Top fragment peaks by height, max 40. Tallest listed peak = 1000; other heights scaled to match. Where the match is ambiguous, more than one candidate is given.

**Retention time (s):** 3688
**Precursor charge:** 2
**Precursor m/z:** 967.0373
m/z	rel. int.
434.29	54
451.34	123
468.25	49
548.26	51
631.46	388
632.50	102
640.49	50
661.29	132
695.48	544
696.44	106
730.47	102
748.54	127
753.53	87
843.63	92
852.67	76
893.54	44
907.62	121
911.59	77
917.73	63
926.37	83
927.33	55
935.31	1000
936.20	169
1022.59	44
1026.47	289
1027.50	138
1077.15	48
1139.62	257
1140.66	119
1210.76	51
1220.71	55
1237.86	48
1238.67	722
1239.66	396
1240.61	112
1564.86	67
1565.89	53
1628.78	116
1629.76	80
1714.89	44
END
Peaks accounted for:
y1+ +K[+304.2054] 451.34
y3+ +PM[+15.9949] 695.48
y5+ +LV 907.62
y6+ +D 1022.59
b2+ +[+304.2054]-EN 548.26
b3+ +L 661.29
b4+ +S 748.54
b5+ +Y 911.59
b6+ +D 1026.47
b7+ +L 1139.62
b8+ +V 1238.67
b4-H2O+ 730.47
b5-H2O+ 893.54
b8-H2O+ 1220.71
a8+ 1210.76
y3+ isotope 696.44
b6+ isotope 1027.50
b7+ isotope 1140.66
b8+ isotope 1239.66
Call: [+304.2054]-ENLSYDLVPM[+15.9949]K[+304.2054] - fairly confident
Formula: C72[13C]14H141N19[15N]2O26S
Monoisotopic mass: 1932.0488 Da
Intensity explained: 55%
Backbone bonds with an ion: 8 of 10
From protein: Heat shock protein 105 kDa (Hsph1, Q66HA8)
Residues: 85-95
Measured neutral mass: 1932.060 Da

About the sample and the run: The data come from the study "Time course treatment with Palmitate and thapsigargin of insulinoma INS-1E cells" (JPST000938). Sample species: Rattus rattus. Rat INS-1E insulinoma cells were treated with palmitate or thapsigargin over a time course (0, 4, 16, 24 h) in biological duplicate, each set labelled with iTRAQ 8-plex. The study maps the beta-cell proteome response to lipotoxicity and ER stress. The sample: material: INS-1E insulinoma cells; strain: INS-1E. The proteins were cleaved with trypsin. Acquisition details: instrument LTQ Orbitrap Velos, fragmentation CID. MS2 resolution: low (0.5 m/z tolerance).